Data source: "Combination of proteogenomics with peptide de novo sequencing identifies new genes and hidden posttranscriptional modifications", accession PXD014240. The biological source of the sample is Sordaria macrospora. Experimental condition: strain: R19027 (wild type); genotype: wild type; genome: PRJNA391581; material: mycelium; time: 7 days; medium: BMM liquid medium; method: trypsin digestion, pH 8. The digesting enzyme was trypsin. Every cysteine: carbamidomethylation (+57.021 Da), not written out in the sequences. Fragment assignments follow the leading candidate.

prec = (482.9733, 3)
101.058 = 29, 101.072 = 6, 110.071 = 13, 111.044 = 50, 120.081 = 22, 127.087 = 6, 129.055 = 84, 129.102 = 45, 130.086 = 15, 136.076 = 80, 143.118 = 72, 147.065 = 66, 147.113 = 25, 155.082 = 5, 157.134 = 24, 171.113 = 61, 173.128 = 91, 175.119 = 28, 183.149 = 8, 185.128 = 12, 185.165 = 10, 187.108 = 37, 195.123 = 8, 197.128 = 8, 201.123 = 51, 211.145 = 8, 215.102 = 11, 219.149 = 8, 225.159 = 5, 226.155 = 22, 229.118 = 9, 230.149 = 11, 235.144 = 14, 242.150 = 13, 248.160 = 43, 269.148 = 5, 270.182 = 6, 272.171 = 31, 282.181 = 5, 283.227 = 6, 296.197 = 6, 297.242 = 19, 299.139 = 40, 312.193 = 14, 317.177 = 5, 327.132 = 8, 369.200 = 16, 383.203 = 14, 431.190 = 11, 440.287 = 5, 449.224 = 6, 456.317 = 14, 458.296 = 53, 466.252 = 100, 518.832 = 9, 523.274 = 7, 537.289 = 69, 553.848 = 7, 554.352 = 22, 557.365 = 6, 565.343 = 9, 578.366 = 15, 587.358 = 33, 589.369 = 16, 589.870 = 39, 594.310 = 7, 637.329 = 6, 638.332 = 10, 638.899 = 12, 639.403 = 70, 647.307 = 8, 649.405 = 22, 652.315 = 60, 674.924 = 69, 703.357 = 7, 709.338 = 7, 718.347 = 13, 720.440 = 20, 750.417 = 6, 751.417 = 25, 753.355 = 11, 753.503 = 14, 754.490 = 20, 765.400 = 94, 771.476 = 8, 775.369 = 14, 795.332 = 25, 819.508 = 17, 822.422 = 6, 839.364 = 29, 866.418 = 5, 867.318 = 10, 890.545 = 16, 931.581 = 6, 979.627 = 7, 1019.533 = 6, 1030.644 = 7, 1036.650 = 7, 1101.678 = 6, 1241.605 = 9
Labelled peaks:
147.113: y1 +K
248.160: y2 +T
458.296: y4 +PL
557.365: y5 +V
553.848: y11(2+)
589.369: y12(2+) +A
638.899: y13(2+) +V
171.113: b2 +VA
270.182: b3 +V
890.545: b10
129.102: y1-H2O
130.086: y1-NH3
230.149: y2-H2O
440.287: y4-H2O
639.403: y6-NH3
143.118: a2
Rank 1: VAVAAGPKPVVPLTK
ID confidence: confident
Competing matches: none close
PTMs: none | Chemical formula: C68H119N17O17 | Explained intensity: 21% | Cleavages seen: 7 of 14 | Species: Sordaria macrospora | Residues whose order the peaks leave open: V1-A2, A5-V10, P12-L13